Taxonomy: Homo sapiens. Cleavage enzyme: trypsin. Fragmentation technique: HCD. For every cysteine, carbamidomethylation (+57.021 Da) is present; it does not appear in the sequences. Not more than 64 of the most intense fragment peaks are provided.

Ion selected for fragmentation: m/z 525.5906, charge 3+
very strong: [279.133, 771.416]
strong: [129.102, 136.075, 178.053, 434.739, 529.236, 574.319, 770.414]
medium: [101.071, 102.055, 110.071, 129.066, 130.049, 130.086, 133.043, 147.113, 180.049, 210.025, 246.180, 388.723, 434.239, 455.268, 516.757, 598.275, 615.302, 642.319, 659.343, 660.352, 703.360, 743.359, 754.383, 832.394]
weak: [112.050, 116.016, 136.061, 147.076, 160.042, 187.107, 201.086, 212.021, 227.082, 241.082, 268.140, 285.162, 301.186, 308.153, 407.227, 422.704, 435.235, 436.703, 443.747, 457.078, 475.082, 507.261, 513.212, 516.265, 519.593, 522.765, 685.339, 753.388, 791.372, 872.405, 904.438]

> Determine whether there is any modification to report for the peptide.
None.

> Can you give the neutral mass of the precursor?
Neutral mass: 1573.750 Da; formula: (m/z − 1.00728) × 3.

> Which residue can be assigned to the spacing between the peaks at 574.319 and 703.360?
The interval measures 129.041 and matches glutamate (E), residue mass 129.043.

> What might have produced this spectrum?
1) QRLGCQEEGAAEVK (99%)

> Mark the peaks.
101.071 -> a1, 102.055 -> E immonium, 129.102 -> y1-H2O, 130.086 -> y1-NH3, 133.043 -> C(cam) immonium, 147.113 -> y1, 246.180 -> y2, 268.140 -> b2-NH3, 285.162 -> b2, 308.153 -> b5 2+, 436.703 -> b7 2+, 455.268 -> b4, 519.593 -> parent-H2O 3+, 574.319 -> y6, 598.275 -> b5-NH3, 615.302 -> b5, 685.339 -> y7-H2O, 703.360 -> y7, 743.359 -> b6, 832.394 -> y8, 872.405 -> b7